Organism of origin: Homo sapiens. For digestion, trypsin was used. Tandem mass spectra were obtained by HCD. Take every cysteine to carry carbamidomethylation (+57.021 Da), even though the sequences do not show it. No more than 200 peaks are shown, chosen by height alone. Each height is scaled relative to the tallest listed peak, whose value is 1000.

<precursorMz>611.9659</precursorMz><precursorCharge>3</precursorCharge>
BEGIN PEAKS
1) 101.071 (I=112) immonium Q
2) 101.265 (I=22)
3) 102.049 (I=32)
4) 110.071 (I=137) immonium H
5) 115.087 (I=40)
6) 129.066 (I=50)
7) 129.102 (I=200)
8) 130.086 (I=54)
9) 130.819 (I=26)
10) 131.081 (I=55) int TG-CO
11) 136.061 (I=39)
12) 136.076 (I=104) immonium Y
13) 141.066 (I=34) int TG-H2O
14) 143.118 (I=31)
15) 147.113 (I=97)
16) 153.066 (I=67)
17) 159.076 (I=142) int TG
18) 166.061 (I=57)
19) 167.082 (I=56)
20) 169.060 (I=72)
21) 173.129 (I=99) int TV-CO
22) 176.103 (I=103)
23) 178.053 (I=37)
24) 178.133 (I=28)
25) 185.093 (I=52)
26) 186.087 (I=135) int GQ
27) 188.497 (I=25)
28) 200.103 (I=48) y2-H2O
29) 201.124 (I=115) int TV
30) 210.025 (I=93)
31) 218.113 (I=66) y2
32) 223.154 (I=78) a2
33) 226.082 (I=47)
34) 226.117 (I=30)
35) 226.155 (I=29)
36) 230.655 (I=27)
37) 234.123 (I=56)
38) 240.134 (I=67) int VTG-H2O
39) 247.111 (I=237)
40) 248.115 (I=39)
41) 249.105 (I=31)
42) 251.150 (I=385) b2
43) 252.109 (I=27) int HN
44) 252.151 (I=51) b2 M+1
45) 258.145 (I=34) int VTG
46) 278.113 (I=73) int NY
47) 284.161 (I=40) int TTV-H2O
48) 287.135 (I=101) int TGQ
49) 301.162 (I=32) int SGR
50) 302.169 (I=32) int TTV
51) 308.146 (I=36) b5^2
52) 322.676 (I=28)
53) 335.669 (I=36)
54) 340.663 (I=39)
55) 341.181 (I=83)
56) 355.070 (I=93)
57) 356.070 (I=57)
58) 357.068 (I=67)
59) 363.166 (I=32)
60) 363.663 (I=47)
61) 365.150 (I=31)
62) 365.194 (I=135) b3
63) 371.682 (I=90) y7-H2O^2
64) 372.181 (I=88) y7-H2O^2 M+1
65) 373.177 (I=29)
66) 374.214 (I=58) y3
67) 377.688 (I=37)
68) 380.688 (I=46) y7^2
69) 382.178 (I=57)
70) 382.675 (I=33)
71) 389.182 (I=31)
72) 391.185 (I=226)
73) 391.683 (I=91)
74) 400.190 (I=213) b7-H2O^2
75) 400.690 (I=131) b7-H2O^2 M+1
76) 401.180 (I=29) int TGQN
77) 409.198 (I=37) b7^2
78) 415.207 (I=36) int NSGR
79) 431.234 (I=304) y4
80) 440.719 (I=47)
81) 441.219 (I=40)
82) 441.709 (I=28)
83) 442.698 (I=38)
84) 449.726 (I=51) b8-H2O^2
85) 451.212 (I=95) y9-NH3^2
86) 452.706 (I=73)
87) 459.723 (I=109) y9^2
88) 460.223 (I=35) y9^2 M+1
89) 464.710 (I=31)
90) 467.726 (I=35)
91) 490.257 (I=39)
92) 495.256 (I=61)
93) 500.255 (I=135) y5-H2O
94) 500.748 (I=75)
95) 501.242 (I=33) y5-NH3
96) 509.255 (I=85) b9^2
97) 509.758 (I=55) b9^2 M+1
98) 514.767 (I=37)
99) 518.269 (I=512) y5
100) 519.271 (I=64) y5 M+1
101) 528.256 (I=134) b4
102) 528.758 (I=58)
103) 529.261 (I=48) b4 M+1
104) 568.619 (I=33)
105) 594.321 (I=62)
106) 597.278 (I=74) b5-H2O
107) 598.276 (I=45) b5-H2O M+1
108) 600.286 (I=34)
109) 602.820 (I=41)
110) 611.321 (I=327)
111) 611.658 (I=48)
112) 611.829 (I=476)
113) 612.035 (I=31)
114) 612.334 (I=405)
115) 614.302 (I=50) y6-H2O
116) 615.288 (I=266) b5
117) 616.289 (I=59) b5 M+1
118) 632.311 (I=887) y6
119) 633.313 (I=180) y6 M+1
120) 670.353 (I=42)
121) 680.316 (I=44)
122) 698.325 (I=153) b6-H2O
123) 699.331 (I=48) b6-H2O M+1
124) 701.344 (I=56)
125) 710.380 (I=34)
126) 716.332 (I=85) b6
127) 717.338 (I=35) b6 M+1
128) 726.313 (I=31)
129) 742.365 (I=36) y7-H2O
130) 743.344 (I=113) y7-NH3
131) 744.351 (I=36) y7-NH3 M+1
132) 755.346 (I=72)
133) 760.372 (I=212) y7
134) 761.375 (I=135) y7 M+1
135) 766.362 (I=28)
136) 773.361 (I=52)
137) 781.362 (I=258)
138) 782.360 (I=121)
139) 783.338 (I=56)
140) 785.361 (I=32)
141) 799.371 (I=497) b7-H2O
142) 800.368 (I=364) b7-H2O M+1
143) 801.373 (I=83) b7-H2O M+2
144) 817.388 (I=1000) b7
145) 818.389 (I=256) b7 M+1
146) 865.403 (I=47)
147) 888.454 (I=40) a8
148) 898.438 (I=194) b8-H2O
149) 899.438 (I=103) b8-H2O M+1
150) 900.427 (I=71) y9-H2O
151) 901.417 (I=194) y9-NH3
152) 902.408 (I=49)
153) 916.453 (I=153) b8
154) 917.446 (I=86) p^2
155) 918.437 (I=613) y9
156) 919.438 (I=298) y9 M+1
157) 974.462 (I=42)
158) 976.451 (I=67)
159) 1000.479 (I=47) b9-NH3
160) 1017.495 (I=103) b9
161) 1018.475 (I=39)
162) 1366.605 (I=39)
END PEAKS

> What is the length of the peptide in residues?
A total of 17 residues.

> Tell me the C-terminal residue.
That is alanine (A).

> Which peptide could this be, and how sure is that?
LHNYSTTVTGQNSGRQA
Match confidence: 99%

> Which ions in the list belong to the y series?
y2, y3, y4, y5, y6, y7 and y9.

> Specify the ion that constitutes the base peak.
m/z 817.388 is labelled b7, which refers to the first 7 residues (LHNYSTT), charge 1+.